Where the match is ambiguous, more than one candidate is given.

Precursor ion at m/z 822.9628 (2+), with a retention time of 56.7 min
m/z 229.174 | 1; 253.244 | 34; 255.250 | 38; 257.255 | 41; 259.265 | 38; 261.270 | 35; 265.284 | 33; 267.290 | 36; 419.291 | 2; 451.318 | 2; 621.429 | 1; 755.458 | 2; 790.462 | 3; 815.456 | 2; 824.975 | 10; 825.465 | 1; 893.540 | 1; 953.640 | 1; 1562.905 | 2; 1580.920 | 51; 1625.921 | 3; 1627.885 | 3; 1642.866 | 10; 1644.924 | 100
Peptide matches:
* [+304.2071]-AQTM[+15.9949]ANSGIK[+304.2071] (prob. 0.90)
PTMs: a TMTpro tag on the N-terminus, oxidation on M4 and a TMTpro tag on K10 | Elemental formula: C57[13C]14H123N15[15N]4O22S | Mass error: -3.1 ppm | Intensity explained: 23% | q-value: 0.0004 | Measured neutral mass: 1643.911 Da | Residues the ladder does not order: A1-M4, A5-S7, G8-I9
Peak annotations: y1 (451.318), y3 (621.429), y6 (893.540), precursor (1644.924)

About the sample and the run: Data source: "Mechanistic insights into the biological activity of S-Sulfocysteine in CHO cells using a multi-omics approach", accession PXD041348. The biological material was derived from Cricetulus griseus. Sample conditions: run type: fraction series; strain: CHO-K1 GS; material: cells; extract: tryptic peptides, high pH reversed-phase fraction; fraction: fraction 3. Proteins were cut into peptides with trypsin. Instrument = timsTOF Pro.